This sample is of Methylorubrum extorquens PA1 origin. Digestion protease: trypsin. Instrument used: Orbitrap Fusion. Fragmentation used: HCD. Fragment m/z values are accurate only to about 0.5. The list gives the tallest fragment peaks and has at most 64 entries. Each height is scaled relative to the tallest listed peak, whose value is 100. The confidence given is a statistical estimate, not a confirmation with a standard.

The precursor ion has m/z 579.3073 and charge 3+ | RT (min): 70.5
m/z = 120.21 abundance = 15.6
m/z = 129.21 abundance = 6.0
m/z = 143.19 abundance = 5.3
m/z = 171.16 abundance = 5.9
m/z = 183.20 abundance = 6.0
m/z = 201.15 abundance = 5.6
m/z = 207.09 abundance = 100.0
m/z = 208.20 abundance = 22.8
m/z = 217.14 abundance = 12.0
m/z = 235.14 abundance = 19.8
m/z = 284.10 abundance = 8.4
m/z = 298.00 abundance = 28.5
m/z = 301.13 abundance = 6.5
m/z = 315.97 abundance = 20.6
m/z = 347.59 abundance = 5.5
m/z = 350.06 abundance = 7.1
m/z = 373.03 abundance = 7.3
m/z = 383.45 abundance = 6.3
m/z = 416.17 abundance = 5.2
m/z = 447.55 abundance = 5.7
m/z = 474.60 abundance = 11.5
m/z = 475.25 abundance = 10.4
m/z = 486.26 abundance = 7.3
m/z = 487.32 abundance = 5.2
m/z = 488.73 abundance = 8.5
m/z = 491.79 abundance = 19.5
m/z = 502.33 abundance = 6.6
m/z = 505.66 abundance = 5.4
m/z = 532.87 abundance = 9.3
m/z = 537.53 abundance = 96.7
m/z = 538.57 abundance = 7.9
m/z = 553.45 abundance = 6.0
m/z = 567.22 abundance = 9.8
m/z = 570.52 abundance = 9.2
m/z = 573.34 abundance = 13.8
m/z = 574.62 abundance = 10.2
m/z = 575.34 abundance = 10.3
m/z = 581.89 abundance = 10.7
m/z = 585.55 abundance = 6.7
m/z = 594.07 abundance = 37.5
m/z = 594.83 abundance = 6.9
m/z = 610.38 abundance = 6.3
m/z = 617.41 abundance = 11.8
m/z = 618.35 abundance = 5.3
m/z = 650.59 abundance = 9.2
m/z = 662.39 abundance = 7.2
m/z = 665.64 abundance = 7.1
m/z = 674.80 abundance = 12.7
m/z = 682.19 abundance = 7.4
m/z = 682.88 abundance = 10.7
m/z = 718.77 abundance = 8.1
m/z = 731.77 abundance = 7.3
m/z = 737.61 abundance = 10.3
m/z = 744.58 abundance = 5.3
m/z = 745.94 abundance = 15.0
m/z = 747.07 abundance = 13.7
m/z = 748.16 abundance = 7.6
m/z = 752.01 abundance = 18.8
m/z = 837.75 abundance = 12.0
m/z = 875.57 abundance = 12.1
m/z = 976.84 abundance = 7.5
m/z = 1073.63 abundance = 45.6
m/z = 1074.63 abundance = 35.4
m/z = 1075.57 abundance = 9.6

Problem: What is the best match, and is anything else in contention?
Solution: SFDSIIPTMAEQIRK (confidence 0.99)

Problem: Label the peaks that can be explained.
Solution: imm F (120.21) | y1-H2O (129.21) | a2 (207.09) | b2-H2O (217.14) | b2 (235.14) | b3 (350.06) | y3 (416.17) | y8++ (488.73) | y9++ (537.53) | precursor-H2O+++ (573.34) | y10++ (594.07) | y11++ (650.59) | y6 (744.58) | y7 (875.57) | y9 (1073.63) | y9 iso1 (1074.63)

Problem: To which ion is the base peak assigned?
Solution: m/z 207.09, ion a2, the first 2 residues (SF), charge 1+, minus CO.

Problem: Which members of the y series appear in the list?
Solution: y3, y6, y7, y8, y9, y10 and y11.

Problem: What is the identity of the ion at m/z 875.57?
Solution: The peak at m/z 875.57 is y7: the last 7 residues (MAEQIRK), charge 1+.